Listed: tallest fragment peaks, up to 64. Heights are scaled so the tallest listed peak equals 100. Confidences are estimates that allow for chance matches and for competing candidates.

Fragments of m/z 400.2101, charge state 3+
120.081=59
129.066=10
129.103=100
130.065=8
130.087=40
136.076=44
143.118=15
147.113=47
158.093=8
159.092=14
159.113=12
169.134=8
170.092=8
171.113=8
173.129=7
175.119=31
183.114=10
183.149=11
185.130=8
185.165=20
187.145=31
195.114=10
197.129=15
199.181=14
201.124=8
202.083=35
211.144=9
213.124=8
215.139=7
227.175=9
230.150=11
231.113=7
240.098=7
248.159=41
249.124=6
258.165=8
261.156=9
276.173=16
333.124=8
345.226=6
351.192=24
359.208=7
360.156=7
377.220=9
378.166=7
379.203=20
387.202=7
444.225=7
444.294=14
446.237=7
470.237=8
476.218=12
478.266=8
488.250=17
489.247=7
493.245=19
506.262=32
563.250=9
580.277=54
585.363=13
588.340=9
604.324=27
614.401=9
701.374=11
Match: KFTEISNMTK
Estimated confidence: very strong
Modified residues: none
Calculated monoisotopic mass: 1197.6064 Da
Precursor error: +1.8 ppm
Bond coverage: 8 of 9
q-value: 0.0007
Neutral mass: 1197.608 Da
Residues the ladder does not order: K1-F2
What each peak is: 120.081 = imm F, 129.103 = y1-H2O, 130.087 = y1-NH3, 147.113 = y1, 230.150 = y2-H2O, 248.159 = y2, 258.165 = b2-H2O, 276.173 = b2, 333.124 = int(SNM), 359.208 = b3-H2O, 360.156 = int(FTE-H2O), 377.220 = b3, 378.166 = int(FTE), 379.203 = y3, 476.218 = y4-NH3, 478.266 = a4, 488.250 = b4-H2O, 493.245 = y4, 506.262 = b4, 563.250 = y5-NH3, 580.277 = y5

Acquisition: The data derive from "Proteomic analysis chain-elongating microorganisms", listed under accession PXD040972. Conditions of this sample: organism: Clostridium kluyveri-dominated enrichment culture; material: cell pellet; medium: mineral medium. Enzymatic digestion was performed using trypsin. Fragment spectra were generated by HCD and measured on Q Exactive.